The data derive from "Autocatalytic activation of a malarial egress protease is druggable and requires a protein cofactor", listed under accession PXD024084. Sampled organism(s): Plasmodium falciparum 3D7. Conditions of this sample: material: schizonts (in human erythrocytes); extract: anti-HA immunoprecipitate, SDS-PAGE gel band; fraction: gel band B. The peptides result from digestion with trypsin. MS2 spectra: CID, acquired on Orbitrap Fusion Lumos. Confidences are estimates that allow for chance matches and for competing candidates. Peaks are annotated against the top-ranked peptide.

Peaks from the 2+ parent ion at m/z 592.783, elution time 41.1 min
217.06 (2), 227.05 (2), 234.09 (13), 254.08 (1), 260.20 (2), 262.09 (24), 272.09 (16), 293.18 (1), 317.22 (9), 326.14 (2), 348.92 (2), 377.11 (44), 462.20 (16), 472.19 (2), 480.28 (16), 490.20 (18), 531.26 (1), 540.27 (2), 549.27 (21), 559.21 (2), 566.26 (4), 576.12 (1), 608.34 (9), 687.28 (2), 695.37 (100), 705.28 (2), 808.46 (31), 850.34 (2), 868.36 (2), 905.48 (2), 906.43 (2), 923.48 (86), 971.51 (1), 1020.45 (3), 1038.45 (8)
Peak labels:
  260.20 y(2)
  317.22 y(3)
  480.28 y(4)
  608.34 y(5)
  695.37 y(6)
  808.46 y(7)
  923.48 y(8)
  549.27 y(9)^2+
  262.09 b(2)
  377.11 b(3)
  490.20 b(4)
  705.28 b(6)
  868.36 b(7)
  1038.45 b(9)
  905.48 y(8)-H2O
  540.27 y(9)-H2O^2+
  472.19 b(4)-H2O
  559.21 b(5)-H2O
  687.28 b(6)-H2O
  850.34 b(7)-H2O
  1020.45 b(9)-H2O
  234.09 a(2)
  462.20 a(4)
Best hit: SC[Propionamide]DISQYGIK 90%
Calculated monoisotopic mass: 1183.5543 Da
Taxon: Plasmodium falciparum
Precursor neutral mass: 1183.551 Da